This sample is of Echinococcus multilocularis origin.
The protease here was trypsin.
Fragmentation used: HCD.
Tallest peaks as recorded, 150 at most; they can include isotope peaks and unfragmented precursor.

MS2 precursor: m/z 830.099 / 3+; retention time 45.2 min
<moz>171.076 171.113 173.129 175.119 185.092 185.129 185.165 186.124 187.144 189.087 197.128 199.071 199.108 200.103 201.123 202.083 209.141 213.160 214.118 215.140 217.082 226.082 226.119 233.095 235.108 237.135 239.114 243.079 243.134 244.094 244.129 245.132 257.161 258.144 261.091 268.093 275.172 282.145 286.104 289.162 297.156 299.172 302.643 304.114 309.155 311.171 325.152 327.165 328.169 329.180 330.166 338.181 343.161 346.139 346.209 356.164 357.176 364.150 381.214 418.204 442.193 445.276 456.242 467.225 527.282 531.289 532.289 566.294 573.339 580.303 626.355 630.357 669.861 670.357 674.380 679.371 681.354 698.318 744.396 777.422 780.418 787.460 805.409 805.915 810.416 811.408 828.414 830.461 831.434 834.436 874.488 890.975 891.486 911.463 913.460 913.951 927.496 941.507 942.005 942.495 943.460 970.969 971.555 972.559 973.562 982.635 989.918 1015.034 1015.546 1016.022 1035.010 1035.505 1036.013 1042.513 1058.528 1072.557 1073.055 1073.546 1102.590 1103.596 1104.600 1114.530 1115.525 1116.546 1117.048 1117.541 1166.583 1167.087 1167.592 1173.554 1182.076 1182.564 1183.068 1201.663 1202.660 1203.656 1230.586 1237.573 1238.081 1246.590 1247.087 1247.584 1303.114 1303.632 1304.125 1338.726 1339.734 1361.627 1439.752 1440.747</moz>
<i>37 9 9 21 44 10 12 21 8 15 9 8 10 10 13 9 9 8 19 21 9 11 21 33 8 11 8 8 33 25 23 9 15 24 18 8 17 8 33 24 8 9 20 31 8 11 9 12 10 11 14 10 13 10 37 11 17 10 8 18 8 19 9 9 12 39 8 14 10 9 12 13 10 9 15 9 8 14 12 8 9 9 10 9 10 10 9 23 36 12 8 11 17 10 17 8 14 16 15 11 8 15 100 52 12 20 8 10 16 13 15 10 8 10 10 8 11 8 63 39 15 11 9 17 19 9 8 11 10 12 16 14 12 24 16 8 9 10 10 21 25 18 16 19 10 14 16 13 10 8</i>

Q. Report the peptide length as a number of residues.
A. 23 residues.

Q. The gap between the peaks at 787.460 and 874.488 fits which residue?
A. Observed 87.028, residue mass 87.032, matched to serine (S).

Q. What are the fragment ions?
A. b_3-18 at 226.119; b_3 at 244.129; b_3 13C at 245.132; y_2-18 at 257.161; y_2-17 at 258.144; y_2 at 275.172; int. STD-18 at 286.104; int. QVA at 299.172; int. STD at 304.114; b_4-18 at 327.165; int. VMP at 328.169; y_3-17 at 329.180; int. TID at 330.166; int. THV at 338.181; int. TDF-18 at 346.139; y_3 at 346.209; int. TDF at 364.150; b_5-18 at 442.193; y_4 at 445.276; int. DLTH at 467.225; int. PSLTQ at 527.282; y_5 at 573.339; y_12^2+ at 669.861; y_12^2+ 13C at 670.357; y_6 at 674.380; y_7 at 787.460; y_15^2+ at 834.436; y_8 at 874.488; y_16^2+ at 890.975; y_17^2+ at 941.507; y_17^2+ 13C at 942.005; y_9 at 971.555; y_9 13C at 972.559; y_9 13C2 at 973.562; y_18^2+ at 1015.034; y_19^2+ at 1072.557; y_19^2+ 13C at 1073.055; y_10 at 1102.590; y_10 13C at 1103.596; y_10 13C2 at 1104.600; y_21^2+ at 1166.583; y_21^2+ 13C at 1167.087; y_21^2+ 13C2 at 1167.592; y_11 at 1201.663; y_11 13C at 1202.660; y_11 13C2 at 1203.656; y_12 at 1338.726; y_12 13C at 1339.734; y_13 at 1439.752; y_13 13C at 1440.747

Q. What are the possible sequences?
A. GVSTDFTIDLTHVMPSLTQVAQK
Posterior probability: 99%